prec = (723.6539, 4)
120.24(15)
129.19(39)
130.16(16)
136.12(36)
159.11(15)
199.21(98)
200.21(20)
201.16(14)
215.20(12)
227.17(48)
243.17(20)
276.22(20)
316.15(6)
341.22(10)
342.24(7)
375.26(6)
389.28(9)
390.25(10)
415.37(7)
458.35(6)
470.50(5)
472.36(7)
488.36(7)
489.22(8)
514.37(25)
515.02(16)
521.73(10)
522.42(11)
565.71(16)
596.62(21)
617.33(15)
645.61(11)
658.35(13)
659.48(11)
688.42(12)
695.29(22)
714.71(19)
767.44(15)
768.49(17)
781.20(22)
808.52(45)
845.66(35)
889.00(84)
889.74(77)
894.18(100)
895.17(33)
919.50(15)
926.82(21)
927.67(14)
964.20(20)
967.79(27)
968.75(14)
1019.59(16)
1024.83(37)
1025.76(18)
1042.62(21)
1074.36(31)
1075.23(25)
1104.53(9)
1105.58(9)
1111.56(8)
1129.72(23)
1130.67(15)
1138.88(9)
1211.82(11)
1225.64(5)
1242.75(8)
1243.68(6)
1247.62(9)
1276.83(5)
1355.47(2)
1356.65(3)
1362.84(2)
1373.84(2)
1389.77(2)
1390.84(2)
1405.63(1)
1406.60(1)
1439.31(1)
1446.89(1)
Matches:
  LIIEFKVNFPENGFLSPDKLSLLEK selected as M+1 (prob. 30%)
  LIIEFKVNFPEN[+0.9840]GFLSPDKLSLLEK (prob. 25%)
  LIIEFKVN[+0.9840]FPENGFLSPDKLSLLEK (prob. 10%)
Ion assignments for the leading candidate: y(2) 276.22, y(3) 389.28, y(9) 1042.62, y(10) 1129.72, y(11) 1242.75, y(12) 1389.77, y(12)++ 695.29, y(13) 1446.89, y(14)++ 781.20, y(15)++ 845.66, y(16)++ 894.18, y(16)+++ 596.62, y(17)++ 967.79, y(17)+++ 645.61, y(18)++ 1024.83, y(19)++ 1074.36, y(21)++ 1211.82, y(21)+++ 808.52, y(23)+++ 889.00, y(24)+++ 926.82, b(2) 227.17, b(9) 1104.53, b(20)+++ 768.49, y(1)-H2O 129.19, y(11)-NH3 1225.64, a(2) 199.21, immonium F 120.24, y(10) M+1 1130.67, y(11) M+1 1243.68, y(12) M+1 1390.84

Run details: The sample under study is from Mus musculus. Recorded for this sample: strain: TX1072 female embryonic stem cell line or derived clone; material: embryonic stem cell nuclear extract; extract: anti-FLAG immunoprecipitation, on-bead digest. Cleavage enzyme: trypsin. Instrument: Orbitrap Fusion (fragmentation by HCD). MS2 resolution: low (0.5 m/z tolerance).